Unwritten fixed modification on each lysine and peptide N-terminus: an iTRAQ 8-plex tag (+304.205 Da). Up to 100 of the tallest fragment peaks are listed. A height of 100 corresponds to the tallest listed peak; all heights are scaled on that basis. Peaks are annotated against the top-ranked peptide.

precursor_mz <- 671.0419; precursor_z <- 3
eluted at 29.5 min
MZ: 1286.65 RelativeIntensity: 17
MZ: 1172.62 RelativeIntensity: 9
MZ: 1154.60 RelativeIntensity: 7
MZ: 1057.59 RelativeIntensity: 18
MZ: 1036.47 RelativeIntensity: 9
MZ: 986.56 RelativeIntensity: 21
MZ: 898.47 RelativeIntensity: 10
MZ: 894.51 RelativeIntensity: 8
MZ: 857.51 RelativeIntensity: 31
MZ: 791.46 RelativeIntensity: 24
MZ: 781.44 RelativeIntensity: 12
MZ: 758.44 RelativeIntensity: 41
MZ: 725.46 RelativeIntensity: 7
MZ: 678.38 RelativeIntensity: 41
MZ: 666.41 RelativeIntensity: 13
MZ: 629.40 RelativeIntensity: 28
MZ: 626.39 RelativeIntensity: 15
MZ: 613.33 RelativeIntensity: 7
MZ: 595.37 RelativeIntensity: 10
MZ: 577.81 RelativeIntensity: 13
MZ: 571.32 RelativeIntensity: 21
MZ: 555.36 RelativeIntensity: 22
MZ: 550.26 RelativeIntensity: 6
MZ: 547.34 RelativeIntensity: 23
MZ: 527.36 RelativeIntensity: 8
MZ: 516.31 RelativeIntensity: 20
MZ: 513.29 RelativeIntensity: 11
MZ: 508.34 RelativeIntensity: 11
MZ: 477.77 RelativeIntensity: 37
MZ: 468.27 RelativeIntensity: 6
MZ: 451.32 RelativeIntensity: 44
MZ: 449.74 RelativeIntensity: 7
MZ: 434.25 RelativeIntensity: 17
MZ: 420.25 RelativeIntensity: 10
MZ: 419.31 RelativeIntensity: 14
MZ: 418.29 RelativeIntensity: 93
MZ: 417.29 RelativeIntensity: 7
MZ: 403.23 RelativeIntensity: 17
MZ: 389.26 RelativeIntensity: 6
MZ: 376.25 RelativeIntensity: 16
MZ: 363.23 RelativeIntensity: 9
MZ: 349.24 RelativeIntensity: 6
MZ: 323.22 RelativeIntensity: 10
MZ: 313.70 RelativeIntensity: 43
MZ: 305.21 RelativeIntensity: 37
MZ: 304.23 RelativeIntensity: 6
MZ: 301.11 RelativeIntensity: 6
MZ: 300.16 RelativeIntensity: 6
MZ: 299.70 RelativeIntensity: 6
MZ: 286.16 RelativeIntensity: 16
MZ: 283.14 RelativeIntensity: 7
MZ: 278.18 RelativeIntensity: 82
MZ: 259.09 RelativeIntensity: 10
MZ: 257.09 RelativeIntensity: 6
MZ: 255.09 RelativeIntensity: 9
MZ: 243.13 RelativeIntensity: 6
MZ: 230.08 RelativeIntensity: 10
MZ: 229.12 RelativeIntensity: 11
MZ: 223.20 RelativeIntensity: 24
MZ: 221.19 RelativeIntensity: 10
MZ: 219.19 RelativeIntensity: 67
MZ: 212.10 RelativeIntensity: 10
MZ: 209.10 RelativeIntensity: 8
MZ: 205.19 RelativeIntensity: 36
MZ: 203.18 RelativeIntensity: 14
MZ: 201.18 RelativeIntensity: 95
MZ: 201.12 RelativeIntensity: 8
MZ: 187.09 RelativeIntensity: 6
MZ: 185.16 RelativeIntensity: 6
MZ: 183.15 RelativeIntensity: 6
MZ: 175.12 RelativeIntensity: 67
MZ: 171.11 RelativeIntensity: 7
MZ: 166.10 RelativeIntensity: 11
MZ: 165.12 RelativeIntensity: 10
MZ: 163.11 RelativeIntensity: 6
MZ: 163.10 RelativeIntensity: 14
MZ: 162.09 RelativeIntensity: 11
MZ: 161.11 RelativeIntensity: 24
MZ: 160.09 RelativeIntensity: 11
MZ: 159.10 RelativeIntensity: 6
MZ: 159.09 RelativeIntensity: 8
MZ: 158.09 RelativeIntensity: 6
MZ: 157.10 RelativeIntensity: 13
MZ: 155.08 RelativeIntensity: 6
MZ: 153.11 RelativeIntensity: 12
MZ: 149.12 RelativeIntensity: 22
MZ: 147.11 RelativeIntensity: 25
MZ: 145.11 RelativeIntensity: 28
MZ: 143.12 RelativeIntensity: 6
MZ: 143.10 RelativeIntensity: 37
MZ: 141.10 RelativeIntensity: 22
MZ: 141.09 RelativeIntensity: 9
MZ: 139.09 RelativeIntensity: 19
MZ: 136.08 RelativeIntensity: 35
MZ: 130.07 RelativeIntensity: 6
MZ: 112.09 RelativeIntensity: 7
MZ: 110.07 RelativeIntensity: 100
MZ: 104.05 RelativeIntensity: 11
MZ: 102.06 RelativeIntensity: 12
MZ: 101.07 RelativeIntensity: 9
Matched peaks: 175.12 [y1 +R], 403.23 [y3 +VE], 516.31 [y4 +L], 629.40 [y5 +L], 758.44 [y6 +E], 857.51 [y7 +V], 986.56 [y8 +E], 1057.59 [y9 +A], 1172.62 [y10 +D], 1286.65 [y11 +N], 418.29 [b1 +L], 555.36 [b2 +H], 278.18 [b2++], 626.39 [b3 +A], 313.70 [b3++], 725.46 [b4 +V], 363.23 [b4++], 420.25 [b5++ +N], 477.77 [b6++ +D], 513.29 [b7++ +A], 1154.60 [b8 +E], 577.81 [b8++], 158.09 [y1-NH3], 527.36 [a2], 301.11 [internal NDA], 102.06 [Imm-E], 110.07 [Imm-H], 112.09 [Imm-R-NH3], 305.21 [cleaved tag]
Possible peptides:
  LHAVNDAEVELLVER 0.99
Formula: C81[13C]7H147N24[15N]O28; Matched intensity: 42%; Bond coverage: 13 of 14; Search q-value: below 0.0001

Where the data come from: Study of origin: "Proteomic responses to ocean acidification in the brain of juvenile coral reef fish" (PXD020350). Species sampled: Acanthochromis polyacanthus. The sample: material: whole brain; time: juvenile, 5 weeks old; extract: protein, tryptic peptides, SCX fractionated; mixed channels: control and elevated CO2 (short-term, long-term, inter-generational) for sensitive and tolerant parental phenotypes. The sample was digested using trypsin. The peptides were measured on Q Exactive HF.